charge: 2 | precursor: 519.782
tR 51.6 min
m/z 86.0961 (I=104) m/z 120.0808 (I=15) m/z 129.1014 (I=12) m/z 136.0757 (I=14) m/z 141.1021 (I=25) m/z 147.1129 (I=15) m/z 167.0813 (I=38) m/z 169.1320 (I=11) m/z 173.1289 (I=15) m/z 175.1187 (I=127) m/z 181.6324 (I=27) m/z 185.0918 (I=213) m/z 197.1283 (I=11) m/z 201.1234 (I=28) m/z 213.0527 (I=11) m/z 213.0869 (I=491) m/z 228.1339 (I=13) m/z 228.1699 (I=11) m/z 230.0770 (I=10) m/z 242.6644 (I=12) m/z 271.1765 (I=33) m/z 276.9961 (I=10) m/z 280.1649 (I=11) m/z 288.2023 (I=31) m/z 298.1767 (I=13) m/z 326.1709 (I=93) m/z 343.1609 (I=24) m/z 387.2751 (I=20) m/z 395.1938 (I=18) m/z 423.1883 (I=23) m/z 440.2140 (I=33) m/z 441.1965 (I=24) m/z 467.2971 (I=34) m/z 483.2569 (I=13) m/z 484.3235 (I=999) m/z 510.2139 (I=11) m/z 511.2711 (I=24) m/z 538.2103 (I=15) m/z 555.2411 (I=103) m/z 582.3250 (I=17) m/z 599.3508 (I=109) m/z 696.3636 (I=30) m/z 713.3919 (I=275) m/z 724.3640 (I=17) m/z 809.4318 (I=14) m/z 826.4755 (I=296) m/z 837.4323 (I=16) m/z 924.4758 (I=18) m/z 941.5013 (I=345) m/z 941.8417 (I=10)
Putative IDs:
* PDLNDPVLR - 99%
Modifications: none; Theoretical neutral mass: 1037.5506 Da; Explained intensity: 91%; Protein: Cytochrome b6-f complex subunit 4 (petD, P56774); Organism: Arabidopsis thaliana; Measured neutral mass: 1037.549 Da; Residues the ladder does not order: none
Explained peaks: 86.0961: immonium L/I | 169.1320: int PV-CO | 175.1187: y1 | 185.0918: a2 | 197.1283: int PV | 213.0869: b2 | 228.1339: int LN | 230.0770: int ND | 242.6644: y4++ | 271.1765: y2-NH3 | 288.2023: y2 | 298.1767: a3 | 326.1709: b3 | 343.1609: int DLN | 387.2751: y3 | 423.1883: b4-NH3 | 440.2140: b4 | 467.2971: y4-NH3 | 484.3235: y4 | 511.2711: precursor-NH3++ | 538.2103: b5-NH3 | 555.2411: b5 | 582.3250: y5-NH3 | 599.3508: y5 | 696.3636: y6-NH3 | 713.3919: y6 | 826.4755: y7 | 924.4758: y8-NH3 | 941.5013: y8

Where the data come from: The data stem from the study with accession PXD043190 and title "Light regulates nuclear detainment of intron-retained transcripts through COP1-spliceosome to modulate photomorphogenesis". Source species: Arabidopsis thaliana. Recorded for this sample: genotype: DCS2 overexpression (YFP tag); treatment: immunoprecipitation bait DCS2 (YFP tag). The peptides result from digestion with trypsin. Instrument used: Orbitrap Fusion. Fragmentation used: HCD.